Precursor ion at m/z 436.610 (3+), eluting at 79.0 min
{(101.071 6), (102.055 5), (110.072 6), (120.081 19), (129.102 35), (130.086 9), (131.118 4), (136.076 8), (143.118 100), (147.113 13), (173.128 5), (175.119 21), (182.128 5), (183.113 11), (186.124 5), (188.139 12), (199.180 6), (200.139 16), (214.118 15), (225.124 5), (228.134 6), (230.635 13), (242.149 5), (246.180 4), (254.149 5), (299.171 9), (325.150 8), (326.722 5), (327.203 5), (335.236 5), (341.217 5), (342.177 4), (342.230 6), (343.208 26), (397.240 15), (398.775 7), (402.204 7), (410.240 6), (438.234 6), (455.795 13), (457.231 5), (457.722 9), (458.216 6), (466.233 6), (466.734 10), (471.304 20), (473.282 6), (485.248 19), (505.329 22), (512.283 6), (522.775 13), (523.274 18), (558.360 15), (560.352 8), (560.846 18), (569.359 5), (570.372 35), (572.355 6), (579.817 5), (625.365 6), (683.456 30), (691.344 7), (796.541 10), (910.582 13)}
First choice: (+57.02)-LQVNILVKPAR
Estimated probability: 90%
Close rivals: nothing close
Protein: Platelet glycoprotein 4 (Cd36, Q08857) | Position in protein: 387-397 | Observed mass: 1306.808 Da | Stretches of unproven order: P9-A10
Peak annotations:
- a1, 143.118
- y5, 570.372
- y6, 683.456
- y3, 343.208
- y9²⁺, 505.329
- y1, 175.119
- y4, 471.304
- y10-NH3²⁺, 560.846
- internal QV-CO, 200.139
- internal VN, 214.118
- y8, 910.582
- y8²⁺, 455.795
- y7, 796.541
- b2, 299.171
- y7²⁺, 398.775
- y6²⁺, 342.230
- internal QV, 228.134
- b4, 512.283
- imm Q, 101.071
- b5, 625.365
- y10²⁺, 569.359
- internal VNI, 327.203
- internal VN-CO, 186.124
- internal NIL, 341.217
- internal QVN, 342.177

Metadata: In terms of species, the sample is from Mus musculus. The sample: genotype: wild type; material: lung; extract: integral membrane fraction (carbonate-extracted); time: adult. The proteins had been digested by trypsin.